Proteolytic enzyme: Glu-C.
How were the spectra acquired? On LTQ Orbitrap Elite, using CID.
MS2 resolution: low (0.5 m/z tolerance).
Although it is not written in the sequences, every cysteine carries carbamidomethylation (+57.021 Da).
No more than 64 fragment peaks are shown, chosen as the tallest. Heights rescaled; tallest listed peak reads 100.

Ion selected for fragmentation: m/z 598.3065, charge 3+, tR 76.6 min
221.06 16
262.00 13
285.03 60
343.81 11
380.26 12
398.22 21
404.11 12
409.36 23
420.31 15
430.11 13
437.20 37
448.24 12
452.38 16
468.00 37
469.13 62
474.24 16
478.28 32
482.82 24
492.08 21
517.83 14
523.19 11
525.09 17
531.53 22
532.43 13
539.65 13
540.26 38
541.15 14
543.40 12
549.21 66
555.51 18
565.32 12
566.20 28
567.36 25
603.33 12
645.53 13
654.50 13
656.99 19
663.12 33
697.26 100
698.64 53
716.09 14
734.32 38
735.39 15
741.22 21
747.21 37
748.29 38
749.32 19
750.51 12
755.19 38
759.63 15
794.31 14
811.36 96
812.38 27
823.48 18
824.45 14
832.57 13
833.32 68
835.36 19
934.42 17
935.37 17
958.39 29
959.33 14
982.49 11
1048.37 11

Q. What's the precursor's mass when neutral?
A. From (m/z − 1.00728) × 3 we get 1791.898 Da.

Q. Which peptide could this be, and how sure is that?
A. KFKQAMTFNLDALHE (high, 99%)

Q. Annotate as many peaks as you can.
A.
m/z 285.03: y2
m/z 398.22: y3
m/z 469.13: y4
m/z 697.26: y6
m/z 811.36: y7
m/z 958.39: y8
m/z 759.63: y13^2
m/z 833.32: y14^2
m/z 603.33: b5
m/z 734.32: b6
m/z 835.36: b7
m/z 982.49: b8
m/z 663.12: b11^2
m/z 698.64: b12^2
m/z 755.19: b13^2
m/z 823.48: b14^2
m/z 566.20: y5-18
m/z 794.31: y7-17
m/z 482.82: b8-18^2
m/z 404.11: b3 or b10^3
m/z 549.21: b9^2 or b14^3
m/z 735.39: b6 iso1
m/z 812.38: y7 iso1
m/z 959.33: y8 iso1